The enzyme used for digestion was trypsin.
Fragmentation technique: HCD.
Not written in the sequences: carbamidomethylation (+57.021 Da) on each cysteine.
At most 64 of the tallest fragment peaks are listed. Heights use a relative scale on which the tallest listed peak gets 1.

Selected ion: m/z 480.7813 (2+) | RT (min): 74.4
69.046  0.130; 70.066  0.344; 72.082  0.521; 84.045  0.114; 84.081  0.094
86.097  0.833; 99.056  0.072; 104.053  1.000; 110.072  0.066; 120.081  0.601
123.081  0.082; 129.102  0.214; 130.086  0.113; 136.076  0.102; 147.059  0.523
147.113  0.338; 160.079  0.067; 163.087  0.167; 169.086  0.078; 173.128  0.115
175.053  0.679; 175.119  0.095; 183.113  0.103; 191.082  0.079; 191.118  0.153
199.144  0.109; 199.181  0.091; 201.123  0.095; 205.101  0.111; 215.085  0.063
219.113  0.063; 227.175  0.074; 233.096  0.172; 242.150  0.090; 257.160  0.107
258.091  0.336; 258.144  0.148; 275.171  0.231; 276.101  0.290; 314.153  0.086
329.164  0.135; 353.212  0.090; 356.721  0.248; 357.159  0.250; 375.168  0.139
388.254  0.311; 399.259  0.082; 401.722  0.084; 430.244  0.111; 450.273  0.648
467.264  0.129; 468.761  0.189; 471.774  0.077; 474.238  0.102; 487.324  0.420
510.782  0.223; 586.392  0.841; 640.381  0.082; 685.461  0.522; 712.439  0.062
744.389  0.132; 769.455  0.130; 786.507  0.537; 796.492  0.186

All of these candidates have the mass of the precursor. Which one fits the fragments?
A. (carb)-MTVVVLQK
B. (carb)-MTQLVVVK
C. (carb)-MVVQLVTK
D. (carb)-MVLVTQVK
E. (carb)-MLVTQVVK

Answer: A, (carb)-MTVVVLQK.

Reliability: 0.99
Assigned peaks: Imm-V (72.082) | Imm-Q-17 (84.045) | Imm-K-17 (84.081) | Imm-L/I (86.097) | Imm-M (104.053) | y1-18 (129.102) | y1-17 (130.086) | a1 (147.059) | y1 (147.113) | internal TV-28 (173.128) | b1 (175.053) | internal TV-18 (183.113) | internal VV (199.144) | internal TV (201.123) | internal LQ (242.150) | y2-18 (257.160) | b2-18 (258.091) | y2-17 (258.144) | y2 (275.171) | b2 (276.101) | b3-18 (357.159) | b3 (375.168) | y3 (388.254) | internal TVVV (399.259) | precursor-18(2+) (471.774) | b4 (474.238) | y4 (487.324) | y5 (586.392) | y6 (685.461) | y7 (786.507)